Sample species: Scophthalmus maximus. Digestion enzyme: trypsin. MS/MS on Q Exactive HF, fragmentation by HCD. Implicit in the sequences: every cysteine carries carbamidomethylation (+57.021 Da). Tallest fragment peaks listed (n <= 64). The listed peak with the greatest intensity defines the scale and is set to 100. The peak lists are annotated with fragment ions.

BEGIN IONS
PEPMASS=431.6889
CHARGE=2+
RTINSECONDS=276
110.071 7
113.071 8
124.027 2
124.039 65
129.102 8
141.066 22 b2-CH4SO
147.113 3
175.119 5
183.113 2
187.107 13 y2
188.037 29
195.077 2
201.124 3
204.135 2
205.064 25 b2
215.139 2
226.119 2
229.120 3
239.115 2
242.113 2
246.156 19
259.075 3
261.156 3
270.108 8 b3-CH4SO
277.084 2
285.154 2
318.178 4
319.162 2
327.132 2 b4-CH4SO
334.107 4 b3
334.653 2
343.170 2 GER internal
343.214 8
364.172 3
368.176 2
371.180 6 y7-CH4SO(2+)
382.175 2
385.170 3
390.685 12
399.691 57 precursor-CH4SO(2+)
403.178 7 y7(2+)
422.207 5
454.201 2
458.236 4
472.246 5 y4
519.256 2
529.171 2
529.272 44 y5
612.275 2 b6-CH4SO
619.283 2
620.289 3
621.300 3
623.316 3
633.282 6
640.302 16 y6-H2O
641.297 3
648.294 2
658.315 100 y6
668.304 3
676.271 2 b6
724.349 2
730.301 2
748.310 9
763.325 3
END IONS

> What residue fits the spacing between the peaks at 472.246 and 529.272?
Between the peaks lies a gap of 57.026, matching glycine (G), for which the residue mass is 57.021.

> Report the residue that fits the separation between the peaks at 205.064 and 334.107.
The two peaks differ by 129.043; this matches glutamate (E), residue mass 129.043.

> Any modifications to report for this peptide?
Yes. Modification(s): oxidation on M2.

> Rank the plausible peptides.
GM[Oxidation]EGERPA - firm, 99%

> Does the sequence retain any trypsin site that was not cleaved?
No.

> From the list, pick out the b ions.
b2, b3 and b6.